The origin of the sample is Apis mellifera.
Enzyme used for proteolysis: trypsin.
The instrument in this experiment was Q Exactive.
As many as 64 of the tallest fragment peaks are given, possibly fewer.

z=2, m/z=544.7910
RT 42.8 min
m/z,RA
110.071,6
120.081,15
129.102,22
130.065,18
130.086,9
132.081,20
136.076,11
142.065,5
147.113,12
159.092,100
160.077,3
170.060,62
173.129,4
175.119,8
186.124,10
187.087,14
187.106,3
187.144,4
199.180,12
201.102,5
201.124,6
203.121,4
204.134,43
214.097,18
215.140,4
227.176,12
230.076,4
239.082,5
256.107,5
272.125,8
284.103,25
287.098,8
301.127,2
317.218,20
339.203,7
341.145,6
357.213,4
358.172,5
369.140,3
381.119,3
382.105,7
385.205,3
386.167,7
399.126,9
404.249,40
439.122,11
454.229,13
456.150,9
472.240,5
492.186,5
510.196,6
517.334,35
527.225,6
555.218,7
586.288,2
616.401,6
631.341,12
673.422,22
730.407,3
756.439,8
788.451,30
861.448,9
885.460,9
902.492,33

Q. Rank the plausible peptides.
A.
#1 WNDGVLSIGK | 99%

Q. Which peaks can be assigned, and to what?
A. 129.10 = y1-H2O | 130.09 = y1-NH3 | 147.11 = y1 | 159.09 = Imm-W | 173.13 = int(LS-CO) | 186.12 = y2-H2O | 187.11 = y2-NH3 | 201.12 = int(LS) | 204.13 = y2 | 230.08 = int(ND) | 272.13 = int(DGV) | 284.10 = b2-NH3 | 287.10 = int(NDG) | 301.13 = b2 | 317.22 = y3 | 357.21 = int(GVLS) | 385.21 = int(DGVL) | 386.17 = int(NDGV) | 399.13 = b3-NH3 | 404.25 = y4 | 456.15 = b4-NH3 | 517.33 = y5 | 555.22 = b5-NH3 | 616.40 = y6 | 673.42 = y7 | 788.45 = y8 | 902.49 = y9

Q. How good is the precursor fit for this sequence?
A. Computed m/z 544.7904, giving +1.1 ppm error.

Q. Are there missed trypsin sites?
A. None were missed.

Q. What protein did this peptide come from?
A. Uncharacterized protein LOC412543 isoform X1 (412543, A0A7M7R7L3), residues 92 to 101.

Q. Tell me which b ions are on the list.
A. b2.